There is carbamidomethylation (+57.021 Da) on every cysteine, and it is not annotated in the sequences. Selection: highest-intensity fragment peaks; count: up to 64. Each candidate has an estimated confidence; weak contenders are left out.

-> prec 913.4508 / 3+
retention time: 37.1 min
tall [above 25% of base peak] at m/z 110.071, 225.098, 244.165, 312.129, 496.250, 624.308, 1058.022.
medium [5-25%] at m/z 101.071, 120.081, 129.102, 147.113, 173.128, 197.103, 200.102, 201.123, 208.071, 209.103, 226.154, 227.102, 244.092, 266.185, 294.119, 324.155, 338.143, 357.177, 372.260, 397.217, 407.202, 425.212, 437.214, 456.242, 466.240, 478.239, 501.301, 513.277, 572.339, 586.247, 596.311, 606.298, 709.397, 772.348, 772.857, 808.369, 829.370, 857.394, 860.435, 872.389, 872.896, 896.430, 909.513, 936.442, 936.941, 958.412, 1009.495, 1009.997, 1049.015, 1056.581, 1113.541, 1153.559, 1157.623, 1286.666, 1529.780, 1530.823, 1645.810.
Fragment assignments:
147.113  y1
244.165  y2
372.260  y3
501.301  y4
572.339  y5
709.397  y6
909.513  y8
1056.581  y9
1157.623  y10
1286.666  y11
1529.780  y14
1009.495  y18++
1058.022  y19++
225.098  b2
312.129  b3
425.212  b4
496.250  b5
624.308  b6
129.102  y1-H2O
226.154  y2-H2O
1049.015  y19-H2O++
1113.541  y20-NH3++
294.119  b3-H2O
407.202  b4-H2O
478.239  b5-H2O
606.298  b6-H2O
197.103  a2
397.217  a4
596.311  a6
173.128  int. SL-CO
200.102  int. AQ
201.123  int. SL
209.103  int. HA
227.102  int. PE
324.155  int. PPE
338.143  int. HAE
466.240  int. HAEK
586.247  int. PPEFD
101.071  immonium Q
110.071  immonium H
120.081  immonium F
1009.997  y18++ isotope
Sequence: SHSLAQPPEFDSGVETFSIHAEKPK
Assignment confidence: 0.99
Intensity explained: 82%; Bonds covered: 17 of 24; From protein: Tight junction protein 1 (TJP1, Q07157); Taxon: Homo sapiens; Observed mass: 2737.331 Da; Order not fixed by the main ion series: S1-H2, P8-D11, S12-V14, S18-I19

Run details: Material from Homo sapiens was analysed. Experimental condition: run type: fraction series; strain: HCCLM3; material: cells; health: hepatocellular carcinoma; method: Q Exactive, data-dependent LC-MS/MS. Fragmentation was done with HCD.